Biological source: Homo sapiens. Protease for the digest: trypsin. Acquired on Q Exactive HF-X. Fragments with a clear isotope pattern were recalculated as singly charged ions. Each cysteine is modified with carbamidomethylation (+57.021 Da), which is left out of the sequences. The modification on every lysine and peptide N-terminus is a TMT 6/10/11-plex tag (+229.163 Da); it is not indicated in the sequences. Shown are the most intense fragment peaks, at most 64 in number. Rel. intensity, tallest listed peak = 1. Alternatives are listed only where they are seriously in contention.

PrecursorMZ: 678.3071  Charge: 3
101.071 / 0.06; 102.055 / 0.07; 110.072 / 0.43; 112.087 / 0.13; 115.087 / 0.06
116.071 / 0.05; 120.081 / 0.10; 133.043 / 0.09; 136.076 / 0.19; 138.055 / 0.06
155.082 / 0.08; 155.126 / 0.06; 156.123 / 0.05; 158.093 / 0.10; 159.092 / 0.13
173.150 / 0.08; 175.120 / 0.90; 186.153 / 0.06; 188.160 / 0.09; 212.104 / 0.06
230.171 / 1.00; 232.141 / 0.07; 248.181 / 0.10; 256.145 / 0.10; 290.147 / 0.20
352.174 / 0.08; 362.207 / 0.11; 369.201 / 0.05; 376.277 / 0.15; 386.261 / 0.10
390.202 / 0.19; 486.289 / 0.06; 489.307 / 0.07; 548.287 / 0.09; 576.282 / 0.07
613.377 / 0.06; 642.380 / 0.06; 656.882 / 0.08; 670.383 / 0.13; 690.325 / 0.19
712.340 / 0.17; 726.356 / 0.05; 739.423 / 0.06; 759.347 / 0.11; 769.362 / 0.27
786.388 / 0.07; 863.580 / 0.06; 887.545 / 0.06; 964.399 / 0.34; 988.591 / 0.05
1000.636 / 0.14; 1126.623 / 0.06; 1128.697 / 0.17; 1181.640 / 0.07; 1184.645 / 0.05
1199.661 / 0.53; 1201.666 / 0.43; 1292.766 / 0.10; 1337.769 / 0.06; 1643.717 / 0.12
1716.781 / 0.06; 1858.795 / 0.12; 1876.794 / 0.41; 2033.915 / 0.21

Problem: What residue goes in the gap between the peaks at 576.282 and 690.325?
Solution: The spacing of 114.043 matches asparagine (N), whose residue mass is 114.043.

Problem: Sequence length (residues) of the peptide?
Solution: Number of residues: 15.

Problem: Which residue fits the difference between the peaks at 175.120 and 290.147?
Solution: The separation is 115.027, consistent with aspartate (D) at residue mass 115.027.

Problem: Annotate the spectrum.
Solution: {"230.17": "whole tag", "175.12": "y1", "964.40": "b6", "769.36": "y7-NH3", "290.15": "y2", "390.20": "b1", "690.33": "b3", "712.34": "y6-NH3", "112.09": "immonium R-NH3", "159.09": "immonium W", "1858.80": "b14", "1643.72": "y14", "362.21": "a1", "158.09": "y1-NH3", "133.04": "immonium C(cam)", "548.29": "a2", "786.39": "y7", "576.28": "b2", "102.06": "immonium E", "212.10": "int(GGP)"}

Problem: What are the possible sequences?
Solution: CWNCGGPWGPGREDR (confidence 99%)

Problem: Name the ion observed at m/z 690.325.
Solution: m/z 690.325 is b3: the first 3 residues (CWN), charge 1+.